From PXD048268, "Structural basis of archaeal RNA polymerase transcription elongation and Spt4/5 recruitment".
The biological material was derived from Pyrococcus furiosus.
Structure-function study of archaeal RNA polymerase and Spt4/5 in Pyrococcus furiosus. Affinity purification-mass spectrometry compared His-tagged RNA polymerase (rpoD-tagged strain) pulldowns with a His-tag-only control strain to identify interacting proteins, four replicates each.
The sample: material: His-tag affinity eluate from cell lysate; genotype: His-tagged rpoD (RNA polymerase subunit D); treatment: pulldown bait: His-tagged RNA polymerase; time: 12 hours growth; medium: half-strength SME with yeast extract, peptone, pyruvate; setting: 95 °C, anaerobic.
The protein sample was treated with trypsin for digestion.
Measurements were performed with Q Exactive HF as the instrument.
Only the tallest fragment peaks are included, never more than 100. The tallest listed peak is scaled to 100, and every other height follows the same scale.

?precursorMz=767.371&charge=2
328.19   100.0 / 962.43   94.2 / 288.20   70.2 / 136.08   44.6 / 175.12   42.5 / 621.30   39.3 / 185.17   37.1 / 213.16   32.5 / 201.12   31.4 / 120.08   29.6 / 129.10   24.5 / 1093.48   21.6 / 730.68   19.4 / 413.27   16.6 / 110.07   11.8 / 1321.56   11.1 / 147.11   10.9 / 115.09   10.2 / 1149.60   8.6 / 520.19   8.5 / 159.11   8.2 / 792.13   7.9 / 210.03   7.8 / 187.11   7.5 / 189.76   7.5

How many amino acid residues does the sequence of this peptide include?
Length: 13 residues.

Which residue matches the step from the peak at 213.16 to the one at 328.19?
They sit 115.03 apart, and that matches aspartate (D) (residue mass 115.03).

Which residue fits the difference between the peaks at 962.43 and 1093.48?
The residue matching the gap of 131.05 is methionine (M), residue mass 131.04.

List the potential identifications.
IVDIMPEDSMDLR (0.99)

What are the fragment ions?
ion	m/z
y1	175.12
y2	288.20
y5	621.30
y8	962.43
y9	1093.48
b2	213.16
b3	328.19
a2	185.17

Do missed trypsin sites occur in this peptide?
Missed cleavages: none.